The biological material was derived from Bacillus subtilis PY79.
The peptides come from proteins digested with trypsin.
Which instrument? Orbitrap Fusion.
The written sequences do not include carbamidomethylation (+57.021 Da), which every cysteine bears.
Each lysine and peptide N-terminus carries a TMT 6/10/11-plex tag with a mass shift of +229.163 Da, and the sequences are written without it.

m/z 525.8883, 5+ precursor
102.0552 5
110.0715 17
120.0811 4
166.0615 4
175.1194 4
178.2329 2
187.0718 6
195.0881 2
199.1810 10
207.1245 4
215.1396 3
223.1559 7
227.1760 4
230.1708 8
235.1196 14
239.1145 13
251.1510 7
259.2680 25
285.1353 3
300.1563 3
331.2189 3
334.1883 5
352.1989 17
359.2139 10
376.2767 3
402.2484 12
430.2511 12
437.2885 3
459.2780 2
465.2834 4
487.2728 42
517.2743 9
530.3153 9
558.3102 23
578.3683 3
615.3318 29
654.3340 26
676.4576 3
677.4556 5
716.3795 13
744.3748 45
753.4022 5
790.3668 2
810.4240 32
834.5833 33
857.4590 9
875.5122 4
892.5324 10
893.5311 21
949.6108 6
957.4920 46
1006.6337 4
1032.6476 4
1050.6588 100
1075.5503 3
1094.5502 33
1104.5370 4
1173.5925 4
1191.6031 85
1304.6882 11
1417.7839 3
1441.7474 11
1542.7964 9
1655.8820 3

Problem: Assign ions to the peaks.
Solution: 175.12 y1 +R, 402.25 y3 +NL, 517.27 y4 +D, 654.33 y5 +H, 753.40 y6 +V, 810.42 y7 +G, 957.49 y8 +F, 1094.55 y9 +H, 1191.60 y10 +P, 1304.69 y11 +L, 1441.75 y12 +H, 1542.80 y13 +T, 1655.88 y14 +L, 359.21 b1 +E, 430.25 b2 +A, 487.27 b3 +G, 558.31 b4 +A, 615.33 b5 +G, 744.37 b6 +E, 857.46 b7 +L, 1173.59 y10-H2O, 331.22 a1, 459.28 a3, 530.32 a4, 716.38 a6, 187.07 internal-GE, 199.18 internal-LL-CO, 207.12 internal-PH-CO, 215.14 internal-LT, 223.16 internal-HL-CO, 227.18 internal-LL, 235.12 internal-PH, 239.11 internal-TH, 251.15 internal-HL, 285.14 internal-HF, 300.16 internal-GEL, 334.19 internal-LTH-H2O, 352.20 internal-LTH, 465.28 internal-LLTH, 102.06 Imm-E, 110.07 Imm-H, 120.08 Imm-F, 230.17 whole tag

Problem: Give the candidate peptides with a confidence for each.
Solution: EAGAGELLLTHLPHFGVHDNLR [0.99]

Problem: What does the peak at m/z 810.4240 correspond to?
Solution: m/z 810.4240 is assigned as y7, that is, the last 7 residues (GVHDNLR), charge 1+.

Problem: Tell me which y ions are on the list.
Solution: y1, y3, y4, y5, y6, y7, y8, y9, y10, y11, y12, y13 and y14.

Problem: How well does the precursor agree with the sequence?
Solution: Calculated m/z 525.8878 implies an error of +1.0 ppm.

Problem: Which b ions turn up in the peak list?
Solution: b1, b2, b3, b4, b5, b6 and b7.